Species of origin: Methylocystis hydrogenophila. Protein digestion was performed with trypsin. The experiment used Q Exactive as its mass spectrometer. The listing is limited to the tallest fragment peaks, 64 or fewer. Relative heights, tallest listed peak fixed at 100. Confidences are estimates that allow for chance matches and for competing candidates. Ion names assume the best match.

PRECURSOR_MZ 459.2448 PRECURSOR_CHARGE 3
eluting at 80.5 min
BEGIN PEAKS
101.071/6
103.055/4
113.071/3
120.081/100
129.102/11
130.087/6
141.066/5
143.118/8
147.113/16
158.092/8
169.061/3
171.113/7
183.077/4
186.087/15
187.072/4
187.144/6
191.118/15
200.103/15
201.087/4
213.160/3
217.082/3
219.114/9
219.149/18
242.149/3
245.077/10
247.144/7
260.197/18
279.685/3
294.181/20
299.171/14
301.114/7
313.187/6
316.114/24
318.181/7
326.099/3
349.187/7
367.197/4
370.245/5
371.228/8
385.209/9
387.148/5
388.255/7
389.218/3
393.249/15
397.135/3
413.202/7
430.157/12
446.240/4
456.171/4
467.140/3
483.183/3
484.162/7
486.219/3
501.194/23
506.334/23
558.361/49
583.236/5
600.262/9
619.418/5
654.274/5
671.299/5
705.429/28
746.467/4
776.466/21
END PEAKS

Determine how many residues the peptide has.
Number of residues: 13.

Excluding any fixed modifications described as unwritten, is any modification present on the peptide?
None.

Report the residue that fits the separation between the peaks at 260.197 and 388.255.
The distance between the peaks is 128.058, which fits the residue mass of glutamine (Q), 128.059.

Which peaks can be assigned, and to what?
* 120.081 = imm F
* 558.361 = y5
* 705.429 = y6
* 316.114 = internal ADE
* 501.194 = b5
* 776.466 = y7
* 260.197 = y2
* 219.149 = internal FV-CO
* 147.113 = y1
* 200.103 = internal AQ
* 191.118 = internal AF-CO
* 186.087 = b2
* 299.171 = internal VAQ
* 430.157 = b4
* 129.102 = y1-H2O
* 245.077 = internal DE
* 600.262 = b6
* 219.114 = internal AF
* 158.092 = a2
* 143.118 = internal AV-CO
* 371.228 = y3-NH3
* 388.255 = y3
* 247.144 = internal FV
* 318.181 = internal VAF
* 484.162 = b5-NH3
* 171.113 = internal AV
* 301.114 = b3
* 130.087 = y1-NH3
* 313.187 = internal AQL
* 101.071 = imm Q
* 671.299 = b7
* 370.245 = y3-H2O
* 387.148 = internal ADEA
* 583.236 = b6-NH3
* 654.274 = b7-NH3
* 446.240 = internal FVAQ
* 201.087 = internal EA
* 183.077 = internal EA-H2O
* 187.072 = internal AD
* 242.149 = internal QL
* 279.685 = y5++
* 169.061 = b2-NH3
* 483.183 = b5-H2O
* 389.218 = internal AVAF
* 217.082 = internal DE-CO

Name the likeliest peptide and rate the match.
NADEAVAFVAQLK [almost certain]

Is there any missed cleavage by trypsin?
None were missed.

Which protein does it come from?
Sulfite reductase subunit alpha (F7D13_10500, A0ABX6EI14, Methylocystis rosea), residues 507 to 519; number of other genes with the same peptide: 1.

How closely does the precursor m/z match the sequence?
The calculated value is m/z 459.2454, and the resulting error is -1.3 ppm.